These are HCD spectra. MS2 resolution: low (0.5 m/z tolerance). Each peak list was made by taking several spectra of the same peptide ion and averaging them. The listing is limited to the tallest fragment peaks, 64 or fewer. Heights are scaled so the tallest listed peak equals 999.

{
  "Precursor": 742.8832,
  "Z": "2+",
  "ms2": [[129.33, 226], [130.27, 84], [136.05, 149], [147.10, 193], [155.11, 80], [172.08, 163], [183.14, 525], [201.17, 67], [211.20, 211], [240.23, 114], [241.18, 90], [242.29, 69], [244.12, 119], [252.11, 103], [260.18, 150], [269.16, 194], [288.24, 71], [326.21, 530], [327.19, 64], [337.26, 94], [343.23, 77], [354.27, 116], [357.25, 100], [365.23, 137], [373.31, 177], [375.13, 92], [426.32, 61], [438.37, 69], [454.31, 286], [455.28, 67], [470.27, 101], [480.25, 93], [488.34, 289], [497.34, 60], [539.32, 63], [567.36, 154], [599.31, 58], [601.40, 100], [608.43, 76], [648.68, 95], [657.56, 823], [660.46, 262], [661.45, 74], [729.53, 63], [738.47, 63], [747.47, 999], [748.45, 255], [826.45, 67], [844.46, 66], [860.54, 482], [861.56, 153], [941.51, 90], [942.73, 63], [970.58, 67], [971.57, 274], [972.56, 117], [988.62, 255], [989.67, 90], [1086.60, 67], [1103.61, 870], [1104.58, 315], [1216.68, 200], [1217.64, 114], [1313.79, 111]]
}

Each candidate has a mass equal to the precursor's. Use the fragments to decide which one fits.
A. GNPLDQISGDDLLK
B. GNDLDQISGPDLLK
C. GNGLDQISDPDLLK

A.

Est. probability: 99%
Labelled peaks: 147.10 [y1], 155.11 [b2-NH3], 172.08 [b2], 252.11 [b3-NH3], 260.18 [y2], 269.16 [b3], 354.27 [a4], 365.23 [b4-NH3], 373.31 [y3], 470.27 [y4-H2O], 480.25 [b5-NH3], 488.34 [y4], 497.34 [b5], 608.43 [b6-NH3], 657.56 [y12++], 660.46 [y6], 661.45 [y6 isotope], 729.53 [y7-H2O], 738.47 [b7], 747.47 [y7], 748.45 [y7 isotope], 860.54 [y8], 861.56 [y8 isotope], 970.58 [y9-H2O], 971.57 [y9-NH3], 972.56 [y9-NH3 isotope], 988.62 [y9], 989.67 [y9 isotope], 1086.60 [y10-NH3], 1103.61 [y10], 1104.58 [y10 isotope], 1216.68 [y11], 1217.64 [y11 isotope], 1313.79 [y12]